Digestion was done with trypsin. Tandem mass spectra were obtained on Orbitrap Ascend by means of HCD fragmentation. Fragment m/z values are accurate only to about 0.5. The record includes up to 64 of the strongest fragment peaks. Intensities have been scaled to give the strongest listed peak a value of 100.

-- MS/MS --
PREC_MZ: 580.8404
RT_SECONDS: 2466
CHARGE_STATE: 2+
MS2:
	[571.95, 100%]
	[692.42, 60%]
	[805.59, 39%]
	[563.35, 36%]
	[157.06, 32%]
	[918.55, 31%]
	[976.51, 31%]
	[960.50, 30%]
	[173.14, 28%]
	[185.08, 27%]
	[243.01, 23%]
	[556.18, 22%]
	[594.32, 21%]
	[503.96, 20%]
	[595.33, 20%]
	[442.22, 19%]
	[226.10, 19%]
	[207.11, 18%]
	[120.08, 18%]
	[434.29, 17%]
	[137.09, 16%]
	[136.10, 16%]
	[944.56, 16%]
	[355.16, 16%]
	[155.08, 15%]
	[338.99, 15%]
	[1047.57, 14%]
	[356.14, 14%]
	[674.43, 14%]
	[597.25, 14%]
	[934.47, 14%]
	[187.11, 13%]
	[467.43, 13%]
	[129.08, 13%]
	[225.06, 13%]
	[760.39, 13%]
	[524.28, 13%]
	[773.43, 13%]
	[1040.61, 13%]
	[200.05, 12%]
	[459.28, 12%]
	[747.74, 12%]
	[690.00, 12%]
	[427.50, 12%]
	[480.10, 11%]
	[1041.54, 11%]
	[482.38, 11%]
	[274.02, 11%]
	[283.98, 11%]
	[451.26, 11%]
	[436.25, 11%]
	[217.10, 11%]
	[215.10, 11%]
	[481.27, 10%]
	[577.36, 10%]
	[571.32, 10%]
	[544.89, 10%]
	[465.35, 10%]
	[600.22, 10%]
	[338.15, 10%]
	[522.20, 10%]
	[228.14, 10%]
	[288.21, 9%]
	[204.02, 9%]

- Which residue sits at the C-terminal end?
  It is lysine (K).

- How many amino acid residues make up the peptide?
  9 residues long.

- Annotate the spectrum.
  155.08 y1; 434.29 y3; 563.35 y4; 692.42 y5; 805.59 y6; 918.55 y7; 243.01 b2; 356.14 b3; 137.09 y1-H2O; 225.06 b2-H2O; 226.10 b2-NH3; 338.15 b3-H2O; 451.26 b4-H2O; 215.10 a2; 571.95 p-H2O++

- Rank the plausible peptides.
  - QNLIEELR[Label:13C(6)15N(4)]K[Label:13C(6)15N(2)] 0.99

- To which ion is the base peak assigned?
  m/z 571.95 corresponds to p-H2O++, i.e. the whole peptide after loss of water.

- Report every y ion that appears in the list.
  y1, y3, y4, y5, y6 and y7.

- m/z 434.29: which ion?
  m/z 434.29 corresponds to y3, i.e. the last 3 residues (LRK), charge 1+.